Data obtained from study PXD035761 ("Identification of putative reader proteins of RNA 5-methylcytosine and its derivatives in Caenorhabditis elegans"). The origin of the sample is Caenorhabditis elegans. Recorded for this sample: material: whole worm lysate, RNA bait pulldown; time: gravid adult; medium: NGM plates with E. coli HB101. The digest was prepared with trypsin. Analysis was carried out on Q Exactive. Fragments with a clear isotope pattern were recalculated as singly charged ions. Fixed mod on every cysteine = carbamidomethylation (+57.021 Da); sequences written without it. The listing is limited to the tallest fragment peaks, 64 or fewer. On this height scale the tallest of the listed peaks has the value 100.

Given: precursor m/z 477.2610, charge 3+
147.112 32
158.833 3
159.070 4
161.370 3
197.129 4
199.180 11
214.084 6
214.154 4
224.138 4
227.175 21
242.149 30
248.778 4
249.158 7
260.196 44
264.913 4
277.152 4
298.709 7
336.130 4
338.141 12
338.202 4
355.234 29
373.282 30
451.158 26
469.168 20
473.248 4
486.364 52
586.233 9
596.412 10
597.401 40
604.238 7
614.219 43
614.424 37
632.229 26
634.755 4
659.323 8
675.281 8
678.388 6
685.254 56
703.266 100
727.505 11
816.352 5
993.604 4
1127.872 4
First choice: ESHDYAIQLLLK
Match confidence: very strong, 99%
Could also be: n/a
Mods: none; Calculated mass: 1428.7613 Da; Mass error: -0.1 ppm; Measured neutral mass: 1428.761 Da
Fragment annotation:
147.112 32 y1+
158.833 3 n/a
159.070 4 n/a
161.370 3 n/a
197.129 4 n/a
199.180 11 int LL-CO
214.084 6 n/a
214.154 4 int IQ-CO
224.138 4 n/a
227.175 21 int LL
242.149 30 int IQ
248.778 4 n/a
249.158 7 n/a
260.196 44 y2+
264.913 4 n/a
277.152 4 n/a
298.709 7 n/a
336.130 4 b3-H2O+
338.141 12 n/a
338.202 4 n/a
355.234 29 int IQL
373.282 30 y3+
451.158 26 b4-H2O+
469.168 20 b4+
473.248 4 n/a
486.364 52 y4+
586.233 9 n/a
596.412 10 n/a
597.401 40 y5-NH3+
604.238 7 a5+
614.219 43 b5-H2O+
614.424 37 y5+
632.229 26 b5+
634.755 4 n/a
659.323 8 n/a
675.281 8 n/a
678.388 6 n/a
685.254 56 b6-H2O+
703.266 100 b6+
727.505 11 y6+
816.352 5 b7+
993.604 4 n/a
1127.872 4 n/a